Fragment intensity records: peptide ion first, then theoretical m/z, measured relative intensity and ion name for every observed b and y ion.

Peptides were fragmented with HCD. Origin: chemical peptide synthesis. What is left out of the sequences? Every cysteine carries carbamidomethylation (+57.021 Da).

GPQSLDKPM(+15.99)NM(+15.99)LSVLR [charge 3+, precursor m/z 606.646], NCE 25
155.081	18	b2
175.119	5	y1
283.140	11	b3
370.172	11	b4
474.303	8	y4
483.256	5	b5
546.781	11	y9²⁺
587.388	5	y5
610.828	11	y10²⁺
668.342	55	y11²⁺
724.884	34	y12²⁺
726.378	5	b7
768.400	100	y13²⁺
823.431	5	b8
832.429	29	y14²⁺
1092.554	5	y9

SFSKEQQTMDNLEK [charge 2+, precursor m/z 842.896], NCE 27
147.113	24	y1
235.108	20	b2
276.155	29	y2
322.140	8	b3
389.239	12	y3
450.235	15	b4
503.282	40	y4
579.277	29	b5
618.309	21	y5
648.780	13	b11²⁺
682.330	53	y11²⁺
705.322	9	b12²⁺
707.336	27	b6
725.846	100	y12²⁺
749.350	23	y6
799.380	17	y13²⁺
835.394	21	b7
850.398	51	y7
936.442	11	b8
978.456	32	y8
1067.483	13	b9
1106.515	52	y9
1182.510	29	b10
1235.557	78	y10
1296.552	16	b11
1363.652	8	y11
1409.637	9	b12
1450.684	16	y12
1538.679	12	b13

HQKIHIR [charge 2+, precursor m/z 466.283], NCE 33
175.119	26	y1
266.125	41	b2
288.203	8	y2
379.227	3	b6²⁺
394.220	3	b3
397.753	7	y6²⁺
425.262	20	y3
507.304	4	b4
538.346	30	y4
644.363	3	b5
666.441	100	y5
757.447	3	b6
794.500	78	y6

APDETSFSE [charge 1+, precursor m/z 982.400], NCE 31
148.060	6	y1
169.097	29	b2
235.092	22	y2
284.124	54	b3
413.167	100	b4
469.193	18	y4
514.214	74	b5
570.241	6	y5
601.246	40	b6
748.315	25	b7
911.363	23	y8

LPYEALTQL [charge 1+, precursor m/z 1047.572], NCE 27
211.144	8	b2
260.160	8	y2
361.208	8	y3
374.207	9	b3
503.250	27	b4
545.329	4	y5
574.287	100	b5
674.372	7	y6
687.371	64	b6
788.419	27	b7
916.477	42	b8
934.488	14	y8

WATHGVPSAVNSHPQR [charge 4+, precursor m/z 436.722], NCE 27
175.119	5	y1
200.619	2	y3²⁺
248.619	1	b4²⁺
269.148	2	y4²⁺
277.130	5	b5²⁺
303.178	1	y2
312.664	25	y5²⁺
326.664	6	b6²⁺
364.856	80	y10³⁺
369.686	8	y6²⁺
400.230	40	y3
419.220	12	y7²⁺
454.738	18	y8²⁺
462.573	11	y13³⁺
496.255	5	y14³⁺
498.254	38	y9²⁺
503.759	9	b10²⁺
519.934	20	y15³⁺
546.781	100	y10²⁺
553.252	12	b5
604.296	2	b12²⁺
624.321	14	y5
624.826	6	y12²⁺
652.320	13	b6
721.352	2	b14²⁺
738.364	17	y6
837.433	5	y7
908.470	4	y8
995.502	3	y9

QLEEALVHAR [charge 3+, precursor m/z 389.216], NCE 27
175.119	9	y1
192.111	18	y3²⁺
241.645	15	y4²⁺
242.150	5	b2
246.156	16	y2
298.187	11	y5²⁺
333.706	17	y6²⁺
383.215	100	y3
398.227	6	y7²⁺
462.749	7	y8²⁺
482.283	39	y4
519.291	1	y9²⁺
595.367	12	y5
795.447	3	y7